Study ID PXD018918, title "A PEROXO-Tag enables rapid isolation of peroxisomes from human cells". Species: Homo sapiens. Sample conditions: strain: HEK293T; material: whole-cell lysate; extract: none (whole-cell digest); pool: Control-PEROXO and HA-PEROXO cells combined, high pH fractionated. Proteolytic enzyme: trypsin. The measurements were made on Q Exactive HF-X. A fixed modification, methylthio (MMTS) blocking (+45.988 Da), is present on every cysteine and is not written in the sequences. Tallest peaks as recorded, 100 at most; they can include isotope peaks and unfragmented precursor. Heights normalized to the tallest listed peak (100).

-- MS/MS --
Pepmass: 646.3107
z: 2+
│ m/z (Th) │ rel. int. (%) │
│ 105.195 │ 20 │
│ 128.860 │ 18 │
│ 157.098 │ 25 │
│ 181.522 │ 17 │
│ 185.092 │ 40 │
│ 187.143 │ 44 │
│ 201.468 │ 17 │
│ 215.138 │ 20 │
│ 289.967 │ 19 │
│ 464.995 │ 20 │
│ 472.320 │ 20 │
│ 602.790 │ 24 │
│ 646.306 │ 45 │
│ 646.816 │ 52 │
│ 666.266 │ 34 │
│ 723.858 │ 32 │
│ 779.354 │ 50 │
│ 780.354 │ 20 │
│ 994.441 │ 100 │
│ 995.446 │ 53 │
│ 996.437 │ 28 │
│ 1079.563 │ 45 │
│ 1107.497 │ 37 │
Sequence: SPISQLDCLNR - 99%
Calculated mass: 1290.6060 Da; Mass error: +0.6 ppm; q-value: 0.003; Organism: Homo sapiens
Peak annotations: a2 = 157.098, b2 = 185.092, y10++ = 602.790, prec++ = 646.306, y5 = 666.266, y6 = 779.354, y6 13C = 780.354, y8 = 994.441, y8 13C = 995.446